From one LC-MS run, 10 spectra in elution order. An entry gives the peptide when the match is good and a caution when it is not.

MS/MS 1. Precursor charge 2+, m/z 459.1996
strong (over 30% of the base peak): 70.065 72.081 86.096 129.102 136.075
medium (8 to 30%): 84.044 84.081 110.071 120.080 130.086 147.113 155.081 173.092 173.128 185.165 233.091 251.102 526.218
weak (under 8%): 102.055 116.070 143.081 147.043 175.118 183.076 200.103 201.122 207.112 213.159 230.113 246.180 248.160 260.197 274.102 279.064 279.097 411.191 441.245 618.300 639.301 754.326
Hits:
1. YDIDM[+31.9898]TK (fairly high, 90%)
Elemental formula: C38H60N8O16S
Bond coverage: 6 of 6
Measured neutral mass: 916.385 Da
Matched peaks: 84.081 -> K-NH3 immonium; 86.096 -> L/I immonium; 129.102 -> y1-H2O; 130.086 -> y1-NH3; 136.075 -> Y immonium; 147.113 -> y1; 248.160 -> y2; 251.102 -> a2; 279.097 -> b2; 411.191 -> y3; 526.218 -> y4; 639.301 -> y5; 754.326 -> y6

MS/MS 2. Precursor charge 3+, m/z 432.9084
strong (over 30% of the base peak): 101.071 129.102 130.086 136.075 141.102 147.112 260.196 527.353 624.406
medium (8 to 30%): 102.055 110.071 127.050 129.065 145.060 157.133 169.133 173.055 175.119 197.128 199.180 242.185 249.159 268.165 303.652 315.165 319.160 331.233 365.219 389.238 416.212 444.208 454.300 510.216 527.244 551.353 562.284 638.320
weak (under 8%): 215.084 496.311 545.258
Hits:
1. K[+57.0215]EETQPPVALK (very low, 35%)
2. [+57.0215]-KEETQPPVALK (very low, 30%)
3. KE[+57.0215]ETQPPVALK (very low, 5%)
Positional isomers that this scan does not fully resolve.
Measured neutral mass: 1295.703 Da
Matched peaks (top candidate): 101.071 -> Q immonium; 102.055 -> E immonium; 129.102 -> y1-H2O; 130.086 -> y1-NH3; 147.112 -> y1; 242.185 -> y2-H2O; 260.196 -> y2; 268.165 -> PVA internal; 315.165 -> b2; 331.233 -> y3; 365.219 -> PPVA internal; 416.212 -> a3; 444.208 -> b3; 527.244 -> b4-H2O; 527.353 -> y5; 545.258 -> b4; 624.406 -> y6

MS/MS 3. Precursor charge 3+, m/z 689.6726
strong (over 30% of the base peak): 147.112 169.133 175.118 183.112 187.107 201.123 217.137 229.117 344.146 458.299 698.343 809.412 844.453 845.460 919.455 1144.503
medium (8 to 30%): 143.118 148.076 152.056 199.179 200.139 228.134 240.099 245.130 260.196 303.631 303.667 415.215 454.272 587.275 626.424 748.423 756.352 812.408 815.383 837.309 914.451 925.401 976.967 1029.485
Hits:
1. IDDVIDSRVEDPEEGHLK as its M+1 isotope (high, 99%)
Elemental formula: C87H140N24O34
Bond coverage: 10 of 17
Measured neutral mass: 2065.996 Da (M+1 peak)
Matched peaks: 147.112 -> y1; 201.123 -> a2; 229.117 -> b2; 260.196 -> y2; 344.146 -> b3; 415.215 -> VIDS internal; 454.272 -> y4; 698.343 -> y12 2+; 809.412 -> y7; 812.408 -> y14 2+; 914.451 -> b8; 919.455 -> y16 2+; 976.967 -> y17 2+

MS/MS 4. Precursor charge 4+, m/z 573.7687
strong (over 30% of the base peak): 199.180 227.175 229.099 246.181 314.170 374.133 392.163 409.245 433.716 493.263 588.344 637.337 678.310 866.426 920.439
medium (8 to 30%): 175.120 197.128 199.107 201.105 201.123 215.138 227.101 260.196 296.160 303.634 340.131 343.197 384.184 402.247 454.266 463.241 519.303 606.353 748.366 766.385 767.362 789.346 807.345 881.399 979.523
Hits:
1. RQ[+0.9840]AHLC[+57.0215]VLASNC[+57.0215]DEPMYVK (low, 55%)
2. R[+0.9840]QAHLC[+57.0215]VLASNC[+57.0215]DEPMYVK (very low, 10%)
Positional isomers that this scan does not fully resolve.
Measured neutral mass: 2291.046 Da
Matched peaks (top candidate): 246.181 -> y2; 384.184 -> b6 2+; 392.163 -> PMY internal; 409.245 -> y3; 433.716 -> b7 2+; 637.337 -> y5; 748.366 -> y6-H2O; 766.385 -> y6; 767.362 -> b6; 866.426 -> b7; 881.399 -> y7; 979.523 -> b8

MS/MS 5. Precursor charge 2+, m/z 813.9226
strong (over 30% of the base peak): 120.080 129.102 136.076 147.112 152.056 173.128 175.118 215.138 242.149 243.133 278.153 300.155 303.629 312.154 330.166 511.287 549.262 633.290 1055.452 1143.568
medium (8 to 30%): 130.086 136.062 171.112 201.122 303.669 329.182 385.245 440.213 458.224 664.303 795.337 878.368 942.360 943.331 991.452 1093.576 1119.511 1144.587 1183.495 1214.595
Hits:
1. IEGLAPK[+57.0215]LDPEEMK (medium, 70%)
Measured neutral mass: 1625.831 Da
Matched peaks: 129.102 -> y1-H2O; 130.086 -> y1-NH3; 147.112 -> y1; 215.138 -> a2; 242.149 -> GLA internal; 243.133 -> b2; 278.153 -> y2; 300.155 -> b3; 511.287 -> PK[+57.0215]LD internal; 633.290 -> y5; 1143.568 -> y9; 1214.595 -> y10

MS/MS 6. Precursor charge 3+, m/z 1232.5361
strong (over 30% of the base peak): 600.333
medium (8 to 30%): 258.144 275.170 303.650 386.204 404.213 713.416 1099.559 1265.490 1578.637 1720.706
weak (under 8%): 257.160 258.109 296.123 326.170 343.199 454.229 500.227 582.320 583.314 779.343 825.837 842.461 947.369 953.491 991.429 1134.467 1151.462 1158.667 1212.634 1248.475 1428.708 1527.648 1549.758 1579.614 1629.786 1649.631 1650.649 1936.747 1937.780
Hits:
1. NGFPHPEPDC[+57.0215]NPSEAASEESNSEIEQEIPVEQK as its M+1 isotope (medium, 70%)
Measured neutral mass: 3694.586 Da (M+1 peak)
Matched peaks: 257.160 -> y2-H2O; 258.109 -> EQ internal; 258.144 -> y2-NH3; 275.170 -> y2; 326.170 -> PVE internal; 386.204 -> y3-H2O; 404.213 -> y3; 454.229 -> PVEQ internal; 582.320 -> y5-H2O; 583.314 -> y5-NH3; 600.333 -> y5; 713.416 -> y6; 779.343 -> b7; 842.461 -> y7; 953.491 -> y8-NH3; 991.429 -> b9; 1099.559 -> y9; 1151.462 -> b10; 1212.634 -> y10; 1248.475 -> b11-NH3; 1265.490 -> b11; 1428.708 -> y12; 1578.637 -> b14; 1629.786 -> y14; 1720.706 -> b16; 1936.747 -> b18

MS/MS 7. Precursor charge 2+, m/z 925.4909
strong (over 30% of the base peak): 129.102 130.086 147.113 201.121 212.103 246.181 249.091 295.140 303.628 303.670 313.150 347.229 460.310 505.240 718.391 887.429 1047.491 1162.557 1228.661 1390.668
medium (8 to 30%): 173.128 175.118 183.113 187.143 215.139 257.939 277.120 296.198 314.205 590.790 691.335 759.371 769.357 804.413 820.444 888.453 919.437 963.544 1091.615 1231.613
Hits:
1. E[-18.0106]VPNTVHQFQLDITVK (medium, 80%)
2. EVPNT[-18.0106]VHQFQLDITVK (very low, 5%)
Positional isomers that this scan does not fully resolve.
Measured neutral mass: 1848.967 Da
Matched peaks (top candidate): 129.102 -> y1-H2O; 130.086 -> y1-NH3; 147.113 -> y1; 173.128 -> TV-CO internal; 183.113 -> a2; 187.143 -> IT-CO internal; 201.121 -> TV internal; 212.103 -> PN internal; 215.139 -> IT internal; 246.181 -> y2; 295.140 -> PNT-H2O internal; 296.198 -> ITV-H2O internal; 313.150 -> PNT internal; 314.205 -> ITV internal; 347.229 -> y3; 460.310 -> y4; 505.240 -> b5-H2O; 759.371 -> b7; 820.444 -> y14 2+; 887.429 -> b8; 963.544 -> y8; 1091.615 -> y9; 1162.557 -> b10; 1228.661 -> y10; 1390.668 -> b12

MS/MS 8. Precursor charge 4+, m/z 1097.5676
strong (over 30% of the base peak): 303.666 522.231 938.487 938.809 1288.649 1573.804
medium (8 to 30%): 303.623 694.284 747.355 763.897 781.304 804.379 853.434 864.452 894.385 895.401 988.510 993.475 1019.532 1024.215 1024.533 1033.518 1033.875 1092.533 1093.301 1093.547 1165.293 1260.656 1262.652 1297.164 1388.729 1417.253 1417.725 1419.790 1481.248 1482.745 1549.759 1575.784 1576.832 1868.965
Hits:
1. RGPVWQEAPQLPVDPHRDTILNAIEQHPVVVISGDTGC[+57.0215]GK as its M+1 isotope (fairly high, 85%)
Elemental formula: C192H305N57O59S
Bond coverage: 14 of 39
Measured neutral mass: 4386.241 Da (M+1 peak)
Matched peaks: 522.231 -> y5; 694.284 -> y7; 781.304 -> y8; 853.434 -> b7; 864.452 -> b23 3+; 894.385 -> y9; 938.487 -> y26 3+; 993.475 -> y10; 1033.518 -> b27 3+; 1092.533 -> y11; 1260.656 -> b22 2+; 1262.652 -> b11; 1288.649 -> y13; 1417.253 -> b25 2+; 1481.248 -> b26 2+; 1573.804 -> b14

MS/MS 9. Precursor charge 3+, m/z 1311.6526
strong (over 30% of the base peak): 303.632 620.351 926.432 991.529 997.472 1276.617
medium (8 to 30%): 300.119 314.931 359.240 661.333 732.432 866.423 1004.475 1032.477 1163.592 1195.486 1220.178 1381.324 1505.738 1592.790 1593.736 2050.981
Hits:
1. MHISQSIEAPLTATDTAILSGSLSTQNGN[+0.9840]GGGSINFALR as its M+2 isotope (low, 45%)
2. MHISQSIEAPLTATDTAILSGSLSTQNGNGGGSINFALR as its M+3 isotope (very low, 10%)
The 1 Da shift has two readings: isotope or deamidation.
Measured neutral mass: 3931.936 Da (M+2 peak)
Matched peaks (top candidate): 359.240 -> y3; 620.351 -> y5; 926.432 -> b8; 991.529 -> y10; 997.472 -> b9; 1163.592 -> y12; 1276.617 -> y26 2+; 1593.736 -> y16; 2050.981 -> y21

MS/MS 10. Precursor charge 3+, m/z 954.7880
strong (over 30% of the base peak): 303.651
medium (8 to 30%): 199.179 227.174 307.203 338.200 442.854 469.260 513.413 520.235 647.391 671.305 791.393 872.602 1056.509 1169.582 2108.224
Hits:
1. LLTNM[+15.9949]TVTNEYQHMLANSISDFFR as its M+1 isotope (very low, 30%)
2. LLTNMTVTNEYQHM[+15.9949]LANSISDFFR as its M+1 isotope (very low, 20%)
Positional isomers that this scan does not fully resolve.
Measured neutral mass: 2861.342 Da (M+1 peak)
Matched peaks (top candidate): 199.179 -> a2; 227.174 -> b2; 469.260 -> y3; 671.305 -> y5; 1056.509 -> y9; 1169.582 -> y10

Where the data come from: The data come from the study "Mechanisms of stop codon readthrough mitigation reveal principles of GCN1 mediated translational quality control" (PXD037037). Organisms in this study: Caenorhabditis elegans and Homo sapiens. Proteins were cut into peptides with trypsin. Spectra were recorded on Q Exactive HF using HCD fragmentation.